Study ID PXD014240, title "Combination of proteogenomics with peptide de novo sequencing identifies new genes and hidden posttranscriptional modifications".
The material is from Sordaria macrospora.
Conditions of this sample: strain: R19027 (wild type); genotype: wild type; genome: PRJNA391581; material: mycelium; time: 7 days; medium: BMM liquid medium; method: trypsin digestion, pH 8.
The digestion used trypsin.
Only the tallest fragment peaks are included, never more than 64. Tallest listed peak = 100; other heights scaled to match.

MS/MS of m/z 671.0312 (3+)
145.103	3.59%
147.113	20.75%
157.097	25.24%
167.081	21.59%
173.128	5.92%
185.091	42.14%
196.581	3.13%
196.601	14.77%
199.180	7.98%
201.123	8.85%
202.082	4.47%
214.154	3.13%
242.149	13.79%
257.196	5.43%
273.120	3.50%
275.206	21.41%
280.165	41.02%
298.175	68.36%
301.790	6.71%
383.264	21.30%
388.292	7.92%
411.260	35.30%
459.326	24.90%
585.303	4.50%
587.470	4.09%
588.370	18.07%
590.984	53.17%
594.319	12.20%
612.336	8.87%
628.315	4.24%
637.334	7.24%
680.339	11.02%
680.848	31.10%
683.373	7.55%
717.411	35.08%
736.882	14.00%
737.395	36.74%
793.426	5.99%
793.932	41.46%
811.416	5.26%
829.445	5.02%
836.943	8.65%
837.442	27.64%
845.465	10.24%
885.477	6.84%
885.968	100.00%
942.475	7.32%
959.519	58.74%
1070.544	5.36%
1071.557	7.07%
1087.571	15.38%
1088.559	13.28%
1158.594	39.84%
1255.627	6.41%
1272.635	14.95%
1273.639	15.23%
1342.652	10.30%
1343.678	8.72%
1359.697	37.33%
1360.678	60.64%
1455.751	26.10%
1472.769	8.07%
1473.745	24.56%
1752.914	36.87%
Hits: {"AGIPSIISNAQNQEEALKK": 0.99}
Modified residues: none
Elemental formula: C86H147N25O30
Calculated monoisotopic mass: 2010.0746 Da
Mass error: -1.4 ppm
Matched intensity: 52%
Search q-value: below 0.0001
Protein's organism: Sordaria macrospora
Interpreted peaks:
m/z 298.175: internal-IPS
m/z 959.519: y8
m/z 280.165: internal-IPS-H2O
m/z 1158.594: y10
m/z 1359.697: y12
m/z 1752.914: y16-NH3
m/z 411.260: internal-IPSI
m/z 717.411: y6
m/z 1455.751: y13-NH3
m/z 459.326: y4
m/z 275.206: y2
m/z 147.113: y1
m/z 588.370: y5
m/z 1087.571: y9
m/z 1273.639: y11+i
m/z 1272.635: y11
m/z 736.882: y13(2+)
m/z 242.149: b3
m/z 680.339: y12(2+)
m/z 1342.652: y12-NH3
m/z 845.465: y7
m/z 612.336: internal-PSIISN
m/z 836.943: y15(2+)
m/z 1472.769: y13
m/z 388.292: y3
m/z 942.475: y8-NH3
m/z 1071.557: y9-NH3+i
m/z 885.477: y16(2+)
m/z 1255.627: y11-NH3
m/z 793.426: y14(2+)
m/z 257.196: y2-H2O
m/z 1070.544: y9-NH3
m/z 628.315: y11-NH3(2+)
m/z 273.120: internal-SNA
m/z 214.154: a3